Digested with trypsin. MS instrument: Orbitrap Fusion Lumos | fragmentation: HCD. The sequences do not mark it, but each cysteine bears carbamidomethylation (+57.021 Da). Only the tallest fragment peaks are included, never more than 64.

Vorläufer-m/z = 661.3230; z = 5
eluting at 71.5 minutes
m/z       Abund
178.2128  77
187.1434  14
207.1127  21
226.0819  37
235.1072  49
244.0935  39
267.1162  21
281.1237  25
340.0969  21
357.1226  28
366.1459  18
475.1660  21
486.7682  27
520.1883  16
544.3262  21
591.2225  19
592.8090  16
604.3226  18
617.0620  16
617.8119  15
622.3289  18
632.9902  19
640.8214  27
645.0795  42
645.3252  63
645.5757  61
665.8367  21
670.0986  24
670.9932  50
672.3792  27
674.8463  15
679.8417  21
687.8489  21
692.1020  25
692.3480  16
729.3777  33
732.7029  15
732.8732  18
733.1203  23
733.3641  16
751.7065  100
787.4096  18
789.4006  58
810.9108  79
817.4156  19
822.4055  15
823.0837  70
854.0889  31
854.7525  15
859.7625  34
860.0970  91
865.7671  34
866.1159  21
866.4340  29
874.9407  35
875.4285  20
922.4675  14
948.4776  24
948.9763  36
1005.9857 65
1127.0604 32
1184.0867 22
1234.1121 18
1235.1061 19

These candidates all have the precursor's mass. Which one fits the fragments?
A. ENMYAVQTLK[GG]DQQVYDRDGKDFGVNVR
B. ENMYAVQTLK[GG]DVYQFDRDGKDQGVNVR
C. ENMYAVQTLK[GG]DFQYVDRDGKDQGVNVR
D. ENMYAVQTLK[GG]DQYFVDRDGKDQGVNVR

Candidate C, ENMYAVQTLK[GG]DFQYVDRDGKDQGVNVR.

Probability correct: 99%
Labelled peaks:
207.1127 internal YA-28
226.0819 b2-18
235.1072 internal YA
244.0935 b2
357.1226 b3-18
366.1459 internal MYA
486.7682 y9(2+)
520.1883 b4-18
544.3262 y5
591.2225 b5-18
622.3289 y11(2+)
670.9932 y17(3+)
672.3792 y6
679.8417 y12(2+)
729.3777 y13(2+)
751.7065 y18(3+)
787.4096 y7
789.4006 y19(3+)
810.9108 y14(2+)
823.0837 y20(3+)
865.7671 y21(3+)
866.4340 y15-17(2+)
874.9407 y15(2+)
922.4675 y23(3+)
948.4776 y16(2+)
948.9763 y16(2+) 13C
1005.9857 y17(2+)
1127.0604 y18(2+)
1234.1121 y20(2+)